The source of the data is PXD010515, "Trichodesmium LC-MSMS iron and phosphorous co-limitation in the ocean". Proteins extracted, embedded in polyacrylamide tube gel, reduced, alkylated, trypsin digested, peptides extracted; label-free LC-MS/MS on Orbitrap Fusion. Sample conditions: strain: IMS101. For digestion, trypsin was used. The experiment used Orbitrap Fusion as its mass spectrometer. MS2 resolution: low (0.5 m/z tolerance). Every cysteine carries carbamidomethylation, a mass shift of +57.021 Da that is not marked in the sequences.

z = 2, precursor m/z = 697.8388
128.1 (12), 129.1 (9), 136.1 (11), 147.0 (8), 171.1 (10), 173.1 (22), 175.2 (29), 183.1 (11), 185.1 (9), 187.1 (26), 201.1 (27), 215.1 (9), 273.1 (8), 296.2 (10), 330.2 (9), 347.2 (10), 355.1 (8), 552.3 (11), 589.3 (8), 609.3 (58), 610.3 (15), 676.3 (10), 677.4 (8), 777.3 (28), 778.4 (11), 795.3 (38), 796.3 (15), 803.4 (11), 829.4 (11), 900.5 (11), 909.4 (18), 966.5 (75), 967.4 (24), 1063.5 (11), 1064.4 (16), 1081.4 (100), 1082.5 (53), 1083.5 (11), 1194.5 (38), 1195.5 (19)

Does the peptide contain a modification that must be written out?
No, none to report.

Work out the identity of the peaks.
175.2 -> y1; 552.3 -> y4; 609.3 -> y5; 795.3 -> y6; 909.4 -> y7; 966.5 -> y8; 1081.4 -> y9; 1194.5 -> y10; 201.1 -> b2; 273.1 -> y2-NH3; 777.3 -> y6-H2O; 1063.5 -> y9-H2O; 1064.4 -> y9-NH3; 183.1 -> b2-H2O; 296.2 -> b3-H2O; 173.1 -> a2; 136.1 -> immonium Y; 610.3 -> y5 M+1; 778.4 -> y6-H2O M+1; 796.3 -> y6 M+1; 967.4 -> y8 M+1; 1082.5 -> y9 M+1; 1195.5 -> y10 M+1

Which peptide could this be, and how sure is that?
VTIDGNWGYVDR
Confidence: firm
Not ruled out: none found

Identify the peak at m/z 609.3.
The ion observed at m/z 609.3 is y5. It represents the last 5 residues (GYVDR), charge 1+.

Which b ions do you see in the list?
b2.

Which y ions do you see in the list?
y1, y4, y5, y6, y7, y8, y9 and y10.